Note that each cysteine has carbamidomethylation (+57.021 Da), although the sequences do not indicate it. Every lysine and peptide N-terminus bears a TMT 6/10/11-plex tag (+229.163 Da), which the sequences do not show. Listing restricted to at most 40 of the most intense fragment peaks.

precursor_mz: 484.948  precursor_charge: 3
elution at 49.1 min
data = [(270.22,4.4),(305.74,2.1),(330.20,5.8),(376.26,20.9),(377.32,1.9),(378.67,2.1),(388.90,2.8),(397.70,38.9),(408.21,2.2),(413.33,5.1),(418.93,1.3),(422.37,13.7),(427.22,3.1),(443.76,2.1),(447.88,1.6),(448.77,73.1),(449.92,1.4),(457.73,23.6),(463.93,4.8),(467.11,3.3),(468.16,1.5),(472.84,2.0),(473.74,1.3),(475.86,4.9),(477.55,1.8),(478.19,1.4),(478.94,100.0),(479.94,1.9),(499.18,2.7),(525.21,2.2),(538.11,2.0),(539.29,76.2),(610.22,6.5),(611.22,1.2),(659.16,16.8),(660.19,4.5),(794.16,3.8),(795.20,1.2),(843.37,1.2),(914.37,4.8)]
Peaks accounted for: 376.26 y1 | 270.22 y2(2+) | 610.22 y3 | 305.74 y3(2+) | 794.16 y5 | 397.70 y5(2+) | 499.18 b3 | 659.16 b4 | 330.20 b4(2+) | 378.67 b5(2+) | 843.37 b6 | 422.37 b6(2+) | 914.37 b7 | 457.73 b7(2+) | 413.33 b6-H2O(2+) | 448.77 b7-H2O(2+) | 539.29 y2 or b8(2+) | 478.94 prec-H2O(3+) | 377.32 y1 isotope | 611.22 y3 isotope | 660.19 b4 isotope | 795.20 y5 isotope
Peptide: IGVCPSAYK (confident, 99%)
Theoretical neutral mass: 1451.8212 Da; Backbone bonds with an ion: 6 of 8; Taxon: Mus musculus; Stretches of unproven order: I1-V3

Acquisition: Sample organism: Mus musculus. Proteins were subjected to digestion with trypsin. Fragmentation used: CID. Low-resolution MS/MS; allow 0.5 m/z on fragment masses.